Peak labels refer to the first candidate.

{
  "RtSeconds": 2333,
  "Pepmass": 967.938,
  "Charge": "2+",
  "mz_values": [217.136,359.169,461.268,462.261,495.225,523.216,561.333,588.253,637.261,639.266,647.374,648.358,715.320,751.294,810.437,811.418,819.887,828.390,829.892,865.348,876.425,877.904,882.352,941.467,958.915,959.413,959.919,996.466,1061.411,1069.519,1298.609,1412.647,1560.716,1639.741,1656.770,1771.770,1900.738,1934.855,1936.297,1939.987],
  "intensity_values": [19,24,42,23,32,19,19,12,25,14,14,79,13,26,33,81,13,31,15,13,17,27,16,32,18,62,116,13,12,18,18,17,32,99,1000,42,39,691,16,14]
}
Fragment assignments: y14 1656.770, p 1934.855, p-NH3++ iso1 959.919, y14-NH3 1639.741, y7 811.418, y6 648.358, p-NH3++ 959.413, y15 1771.770, a4 495.225, y15-NH3++ 877.904, b6 751.294, b5 637.261, internal PFN 359.169, y4 462.261, y5 561.333, b4 523.216, y11 1298.609, p-H2O++ 958.915, y12 1412.647, internal PFNNNQ 715.320, y14-H2O++ 819.887, b7 865.348
Match: YDPFNNNQMYSVN[+0.9840]SIK
Est. probability: 35%
Could also be: YDPFNNN[+0.9840]QMYSVNSIK (25%); YDPFNNNQ[+0.9840]MYSVNSIK (20%); YDPFNN[+0.9840]NQMYSVNSIK (10%)
Same sequence; the site is what is uncertain.
Species: Flavobacterium johnsoniae
Precursor neutral mass: 1933.861 Da

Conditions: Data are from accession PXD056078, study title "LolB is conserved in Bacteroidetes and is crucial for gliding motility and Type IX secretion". Sample origin: Flavobacterium johnsoniae. Peptides were produced with trypsin as the protease. Instrument | timsTOF Pro.